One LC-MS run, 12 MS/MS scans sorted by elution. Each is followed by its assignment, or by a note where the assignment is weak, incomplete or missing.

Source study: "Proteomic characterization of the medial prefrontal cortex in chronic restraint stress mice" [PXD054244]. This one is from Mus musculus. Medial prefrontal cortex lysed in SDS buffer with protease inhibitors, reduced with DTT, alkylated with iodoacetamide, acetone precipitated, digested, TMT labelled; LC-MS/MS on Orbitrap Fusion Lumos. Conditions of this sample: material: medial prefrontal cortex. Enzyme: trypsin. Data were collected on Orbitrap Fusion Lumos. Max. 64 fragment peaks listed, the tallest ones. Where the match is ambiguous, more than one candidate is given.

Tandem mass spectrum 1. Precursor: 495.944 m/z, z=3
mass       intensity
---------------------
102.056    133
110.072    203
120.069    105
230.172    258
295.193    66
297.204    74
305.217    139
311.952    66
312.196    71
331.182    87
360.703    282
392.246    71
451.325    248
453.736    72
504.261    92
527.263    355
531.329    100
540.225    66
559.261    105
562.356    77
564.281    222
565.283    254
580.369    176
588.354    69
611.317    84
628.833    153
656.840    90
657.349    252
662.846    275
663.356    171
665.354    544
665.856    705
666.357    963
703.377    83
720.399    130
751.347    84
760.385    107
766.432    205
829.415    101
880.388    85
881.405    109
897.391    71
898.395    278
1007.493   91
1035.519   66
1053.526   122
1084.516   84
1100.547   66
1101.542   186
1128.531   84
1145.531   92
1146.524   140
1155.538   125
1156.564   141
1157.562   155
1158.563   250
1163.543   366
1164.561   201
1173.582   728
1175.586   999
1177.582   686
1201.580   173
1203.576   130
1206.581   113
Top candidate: [TMTpro]-SRGDGEEK[TMTpro] (90%)
Modifications: a TMTpro tag on the N-terminus and a TMTpro tag on K8
Explained intensity: 15%
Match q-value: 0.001
Order not fixed by the main ion series: R2-D4, G5-E6
Matched peaks: y1 at 451.325, y2 at 580.369, y4 at 766.432, b1 at 392.246, b4 at 720.399, b4^2+ at 360.703, b6^2+ at 453.736, b7 at 1035.519, y2-H2O at 562.356, b2-NH3 at 531.329, b3-NH3 at 588.354, b4-NH3 at 703.377, b5-NH3 at 760.385, imm(E) at 102.056, whole tag at 305.217

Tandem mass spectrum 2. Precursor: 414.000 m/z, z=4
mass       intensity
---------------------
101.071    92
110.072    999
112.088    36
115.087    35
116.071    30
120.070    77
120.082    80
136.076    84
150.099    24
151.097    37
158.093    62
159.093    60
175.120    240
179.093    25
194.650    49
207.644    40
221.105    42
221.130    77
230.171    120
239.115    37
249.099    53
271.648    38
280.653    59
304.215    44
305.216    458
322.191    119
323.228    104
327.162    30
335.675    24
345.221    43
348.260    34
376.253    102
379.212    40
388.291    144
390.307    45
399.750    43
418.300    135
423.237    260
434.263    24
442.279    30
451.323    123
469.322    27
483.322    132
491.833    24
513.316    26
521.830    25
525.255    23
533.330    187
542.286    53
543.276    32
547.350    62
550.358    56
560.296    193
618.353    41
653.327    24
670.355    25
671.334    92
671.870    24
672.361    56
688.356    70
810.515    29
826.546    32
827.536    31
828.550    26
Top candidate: [TMTpro]-LDK[TMTpro]QHTFR (99%)
Modifications: a TMTpro tag on the N-terminus and a TMTpro tag on K3
Explained intensity: 66%
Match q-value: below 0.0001
Order not fixed by the main ion series: none
Matched peaks: y1 at 175.120, y2 at 322.191, y3 at 423.237, y4 at 560.296, y4^2+ at 280.653, y5 at 688.356, y7^2+ at 618.353, b1 at 418.300, b2 at 533.330, b3^2+ at 483.322, b4^2+ at 547.350, y1-NH3 at 158.093, y4-H2O at 542.286, y4-NH3 at 543.276, y4-H2O^2+ at 271.648, y5-H2O at 670.355, y5-NH3 at 671.334, y5-H2O^2+ at 335.675, a1 at 390.307, internal-HT-H2O at 221.105, internal-HT at 239.115, imm(Q) at 101.071, imm(H) at 110.072, imm(R-NH3) at 112.088, imm(F) at 120.082, whole tag at 305.216

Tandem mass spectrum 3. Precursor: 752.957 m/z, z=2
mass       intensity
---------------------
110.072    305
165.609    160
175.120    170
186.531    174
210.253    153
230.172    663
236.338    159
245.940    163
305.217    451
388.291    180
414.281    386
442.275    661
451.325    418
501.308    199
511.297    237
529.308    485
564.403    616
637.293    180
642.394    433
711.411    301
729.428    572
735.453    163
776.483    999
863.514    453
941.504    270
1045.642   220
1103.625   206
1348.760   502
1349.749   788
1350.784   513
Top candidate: [TMTpro]-HSLSPDLK[TMTpro] (99%)
Modifications: a TMTpro tag on the N-terminus and a TMTpro tag on K8
Explained intensity: 63%
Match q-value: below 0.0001
Order not fixed by the main ion series: P5-D6
Matched peaks: y1 at 451.325, y2 at 564.403, y4 at 776.483, y5 at 863.514, b1 at 442.275, b2 at 529.308, b3 at 642.394, b4 at 729.428, b6 at 941.504, y7-H2O at 1045.642, b2-H2O at 511.297, b4-H2O at 711.411, a1 at 414.281, a2 at 501.308, imm(H) at 110.072, whole tag at 305.217

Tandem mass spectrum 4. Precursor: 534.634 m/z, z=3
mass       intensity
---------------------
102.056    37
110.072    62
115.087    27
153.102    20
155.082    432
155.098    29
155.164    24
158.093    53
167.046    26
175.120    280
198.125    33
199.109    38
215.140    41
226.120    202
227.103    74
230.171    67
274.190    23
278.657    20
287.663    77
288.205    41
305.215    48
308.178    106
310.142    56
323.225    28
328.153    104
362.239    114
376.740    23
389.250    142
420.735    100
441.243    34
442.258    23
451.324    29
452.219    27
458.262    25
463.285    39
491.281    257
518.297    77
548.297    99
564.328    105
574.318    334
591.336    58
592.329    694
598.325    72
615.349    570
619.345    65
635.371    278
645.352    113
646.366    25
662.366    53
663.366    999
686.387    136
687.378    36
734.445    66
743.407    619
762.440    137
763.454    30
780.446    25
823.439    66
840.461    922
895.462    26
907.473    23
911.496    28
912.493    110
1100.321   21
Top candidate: [TMTpro]-GETAVPGAPETLR (99%)
Modifications: a TMTpro tag on the N-terminus
Explained intensity: 86%
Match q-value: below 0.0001
Order not fixed by the main ion series: none
Matched peaks: y1 at 175.120, y2 at 288.205, y3 at 389.250, y4 at 518.297, y5 at 615.349, y5^2+ at 308.178, y6 at 686.387, y7 at 743.407, y8 at 840.461, y8^2+ at 420.735, b1 at 362.239, b2 at 491.281, b3 at 592.329, b4 at 663.366, b5 at 762.440, y1-NH3 at 158.093, y5-NH3 at 598.325, y8-NH3 at 823.439, b3-H2O at 574.318, b4-H2O at 645.352, a2 at 463.285, a3 at 564.328, a4 at 635.371, a5 at 734.445, internal-PG at 155.082, internal-PE-CO at 199.109, internal-TL at 215.140, internal-PGA at 226.120, internal-PE at 227.103, internal-PET-H2O at 310.142, internal-PET at 328.153, internal-PGAPE at 452.219, imm(E) at 102.056, whole tag at 305.215

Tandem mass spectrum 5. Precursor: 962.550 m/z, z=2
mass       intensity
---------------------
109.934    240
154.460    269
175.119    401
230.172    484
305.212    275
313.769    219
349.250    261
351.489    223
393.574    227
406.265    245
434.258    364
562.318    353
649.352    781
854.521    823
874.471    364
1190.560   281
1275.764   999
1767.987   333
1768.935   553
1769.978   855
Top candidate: [TMTpro]-EQSPQPVPTLGPLTR (90%)
Modifications: a TMTpro tag on the N-terminus
Explained intensity: 51%
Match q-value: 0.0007
Order not fixed by the main ion series: P4-Q5, P6-V7, P8-T14
Matched peaks: y1 at 175.119, y8 at 854.521, y12 at 1275.764, b1 at 434.258, b2 at 562.318, b3 at 649.352, b5 at 874.471, a1 at 406.265

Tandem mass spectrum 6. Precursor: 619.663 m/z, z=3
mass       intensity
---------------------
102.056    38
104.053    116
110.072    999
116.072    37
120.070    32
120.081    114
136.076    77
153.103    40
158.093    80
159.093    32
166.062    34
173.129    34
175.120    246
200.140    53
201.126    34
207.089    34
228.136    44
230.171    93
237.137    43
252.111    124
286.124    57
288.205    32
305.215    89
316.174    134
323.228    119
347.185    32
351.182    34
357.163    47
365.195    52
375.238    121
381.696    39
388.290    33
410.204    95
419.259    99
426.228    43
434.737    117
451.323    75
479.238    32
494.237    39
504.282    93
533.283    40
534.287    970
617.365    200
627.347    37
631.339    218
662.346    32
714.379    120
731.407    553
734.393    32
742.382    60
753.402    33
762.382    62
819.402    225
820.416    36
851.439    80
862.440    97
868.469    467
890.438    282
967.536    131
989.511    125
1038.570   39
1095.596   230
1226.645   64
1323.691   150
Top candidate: [TMTpro]-NDPMGAVHNIESLR (99%)
Modifications: a TMTpro tag on the N-terminus
Explained intensity: 84%
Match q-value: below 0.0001
Order not fixed by the main ion series: none
Matched peaks: y1 at 175.120, y2 at 288.205, y3 at 375.238, y4 at 504.282, y5 at 617.365, y6 at 731.407, y7 at 868.469, y7^2+ at 434.737, y8 at 967.536, y9 at 1038.570, y10 at 1095.596, y11 at 1226.645, y12 at 1323.691, y12^2+ at 662.346, b1 at 419.259, b2 at 534.287, b3 at 631.339, b4 at 762.382, b5 at 819.402, b6 at 890.438, b7 at 989.511, y1-NH3 at 158.093, y6-NH3 at 714.379, y7-NH3 at 851.439, y7-NH3^2+ at 426.228, a6 at 862.440, internal-SL-CO at 173.129, internal-NI-CO at 200.140, internal-SL at 201.126, internal-NI at 228.136, internal-VH at 237.137, internal-HN at 252.111, internal-PMG at 286.124, internal-VHN at 351.182, internal-PMGA at 357.163, internal-HNI at 365.195, internal-HNIE at 494.237, imm(E) at 102.056, imm(M) at 104.053, imm(H) at 110.072, whole tag at 305.215

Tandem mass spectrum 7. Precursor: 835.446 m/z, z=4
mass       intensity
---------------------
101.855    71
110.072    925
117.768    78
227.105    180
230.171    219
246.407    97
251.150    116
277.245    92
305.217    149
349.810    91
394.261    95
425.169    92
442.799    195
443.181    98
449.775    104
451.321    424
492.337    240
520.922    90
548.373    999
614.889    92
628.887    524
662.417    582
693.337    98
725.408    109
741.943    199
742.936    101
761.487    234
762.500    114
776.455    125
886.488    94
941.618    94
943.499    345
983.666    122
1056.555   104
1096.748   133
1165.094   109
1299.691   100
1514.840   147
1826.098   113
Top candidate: [TMTpro]-K[TMTpro]FVLC[Carbamidomethyl]PEC[Carbamidomethyl]ENPETDLHVNPK[TMTpro] (90%)
Modifications: a TMTpro tag on the N-terminus, a TMTpro tag on K1, carbamidomethylation on C5, carbamidomethylation on C8 and a TMTpro tag on K20
Explained intensity: 73%
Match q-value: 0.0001
Order not fixed by the main ion series: K1-F2, P6-E7, C8-E9, P11-E12, T13-L15
Matched peaks: y1 at 451.321, y2 at 548.373, y3 at 662.417, y4 at 761.487, y5^2+ at 449.775, b2^2+ at 442.799, b3 at 983.666, b3^2+ at 492.337, b4 at 1096.748, b5^2+ at 628.887, b7^2+ at 741.943, b9^2+ at 886.488, b10^2+ at 943.499, b12^2+ at 1056.555, internal-PE at 227.105, internal-LH at 251.150, internal-PETD at 443.181, imm(H) at 110.072, whole tag at 305.217

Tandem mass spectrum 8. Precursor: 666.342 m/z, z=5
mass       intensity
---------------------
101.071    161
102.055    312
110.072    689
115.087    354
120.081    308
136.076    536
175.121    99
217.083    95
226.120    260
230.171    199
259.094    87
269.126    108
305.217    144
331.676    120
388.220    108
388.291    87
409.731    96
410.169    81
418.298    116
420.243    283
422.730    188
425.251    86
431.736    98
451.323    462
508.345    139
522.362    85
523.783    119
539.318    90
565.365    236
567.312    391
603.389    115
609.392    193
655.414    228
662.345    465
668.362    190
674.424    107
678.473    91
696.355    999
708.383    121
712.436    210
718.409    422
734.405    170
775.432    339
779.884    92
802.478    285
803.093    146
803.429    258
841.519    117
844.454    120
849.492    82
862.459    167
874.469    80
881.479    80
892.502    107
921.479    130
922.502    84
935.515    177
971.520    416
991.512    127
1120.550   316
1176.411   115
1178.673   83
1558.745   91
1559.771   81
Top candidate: [TMTpro]-DFEPQPGNMSHPRPWLGLDHFNK[TMTpro] (90%)
Modifications: a TMTpro tag on the N-terminus and a TMTpro tag on K23
Explained intensity: 41%
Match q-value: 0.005
Order not fixed by the main ion series: P4-Q5, P6-H11, P12-D19
Matched peaks: y1 at 451.323, y2 at 565.365, y3 at 712.436, y4 at 849.492, y4^2+ at 425.251, y12^2+ at 892.502, y18^3+ at 803.093, b1 at 420.243, b2 at 567.312, b3 at 696.355, a2 at 539.318, a3 at 668.362, internal-PGN at 269.126, imm(Q) at 101.071, imm(E) at 102.055, imm(H) at 110.072, imm(F) at 120.081, whole tag at 305.217, y18^3+ 13C at 803.429

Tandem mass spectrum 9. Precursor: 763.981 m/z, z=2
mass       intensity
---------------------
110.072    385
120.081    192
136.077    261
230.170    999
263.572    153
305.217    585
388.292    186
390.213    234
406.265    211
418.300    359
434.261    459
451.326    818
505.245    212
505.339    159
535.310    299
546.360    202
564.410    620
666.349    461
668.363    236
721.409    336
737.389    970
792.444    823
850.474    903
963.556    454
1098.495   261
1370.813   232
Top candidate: [TMTpro]-ETMALILK[TMTpro] (99%)
Modifications: a TMTpro tag on the N-terminus and a TMTpro tag on K8
Explained intensity: 52%
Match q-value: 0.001
Order not fixed by the main ion series: none
Matched peaks: y1 at 451.326, y2 at 564.410, b1 at 434.261, b2 at 535.310, b3 at 666.349, b4 at 737.389, b5 at 850.474, b6 at 963.556, a1 at 406.265, whole tag at 305.217

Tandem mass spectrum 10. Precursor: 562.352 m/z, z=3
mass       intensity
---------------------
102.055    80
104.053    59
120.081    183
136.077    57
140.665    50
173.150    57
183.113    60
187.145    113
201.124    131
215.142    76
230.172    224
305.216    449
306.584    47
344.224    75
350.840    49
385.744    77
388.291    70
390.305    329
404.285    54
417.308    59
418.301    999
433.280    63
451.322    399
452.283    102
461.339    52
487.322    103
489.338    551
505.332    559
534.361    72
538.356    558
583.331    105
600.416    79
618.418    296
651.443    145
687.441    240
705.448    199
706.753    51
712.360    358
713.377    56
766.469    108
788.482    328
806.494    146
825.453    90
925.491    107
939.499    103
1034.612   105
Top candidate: [TMTpro]-ISLSTLDLSK[TMTpro] (99%)
Modifications: a TMTpro tag on the N-terminus and a TMTpro tag on K10
Explained intensity: 66%
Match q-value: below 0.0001
Order not fixed by the main ion series: none
Matched peaks: y1 at 451.322, y2 at 538.356, y3 at 651.443, y4 at 766.469, b1 at 418.301, b2 at 505.332, b3 at 618.418, b4 at 705.448, b5 at 806.494, b7 at 1034.612, b2-H2O at 487.322, b3-H2O at 600.416, b4-H2O at 687.441, b5-H2O at 788.482, a1 at 390.305, internal-SL-H2O at 183.113, internal-TL-CO at 187.145, internal-SL at 201.124, internal-TL at 215.142, whole tag at 305.216

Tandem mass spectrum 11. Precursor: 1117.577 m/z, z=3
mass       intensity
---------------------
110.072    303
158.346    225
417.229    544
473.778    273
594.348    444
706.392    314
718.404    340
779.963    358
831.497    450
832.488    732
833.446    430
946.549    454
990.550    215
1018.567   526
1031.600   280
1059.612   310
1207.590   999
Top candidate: [TMTpro]-HLDYLIQATNETNVNIPQMADTLFER (60%)
Matched peaks: y10 at 1207.590, b4 at 833.446, b4^2+ at 417.229, b5 at 946.549, b5^2+ at 473.778, b6 at 1059.612, b7^2+ at 594.348, imm(H) at 110.072

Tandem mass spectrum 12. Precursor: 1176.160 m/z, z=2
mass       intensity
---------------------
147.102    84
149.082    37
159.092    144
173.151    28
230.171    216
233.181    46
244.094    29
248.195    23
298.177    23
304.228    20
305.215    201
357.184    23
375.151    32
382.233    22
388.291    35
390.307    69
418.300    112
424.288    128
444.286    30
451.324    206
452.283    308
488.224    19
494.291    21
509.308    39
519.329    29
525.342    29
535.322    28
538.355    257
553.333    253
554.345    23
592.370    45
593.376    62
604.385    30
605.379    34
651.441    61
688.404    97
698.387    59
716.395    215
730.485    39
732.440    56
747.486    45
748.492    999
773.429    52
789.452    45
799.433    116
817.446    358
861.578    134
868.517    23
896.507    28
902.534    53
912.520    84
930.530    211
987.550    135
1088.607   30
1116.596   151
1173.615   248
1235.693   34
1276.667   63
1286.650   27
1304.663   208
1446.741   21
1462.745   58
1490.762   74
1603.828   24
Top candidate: [TMTpro]-FTYTLGEGMWLPLSK[TMTpro] (99%)
Modifications: a TMTpro tag on the N-terminus and a TMTpro tag on K15
Explained intensity: 78%
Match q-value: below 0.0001
Order not fixed by the main ion series: none
Matched peaks: y1 at 451.324, y2 at 538.355, y3 at 651.441, y4 at 748.492, y5 at 861.578, b1 at 452.283, b2 at 553.333, b3 at 716.395, b4 at 817.446, b5 at 930.530, b6 at 987.550, b7 at 1116.596, b8 at 1173.615, b9 at 1304.663, b11 at 1603.828, y4-H2O at 730.485, b2-H2O at 535.322, b3-H2O at 698.387, b4-H2O at 799.433, b5-H2O at 912.520, b9-H2O at 1286.650, a1 at 424.288, a2 at 525.342, a3 at 688.404, a4 at 789.452, a5 at 902.534, a7 at 1088.607, a9 at 1276.667, internal-GEG at 244.094, internal-PLS at 298.177, internal-GMW at 375.151, imm(W) at 159.092, whole tag at 305.215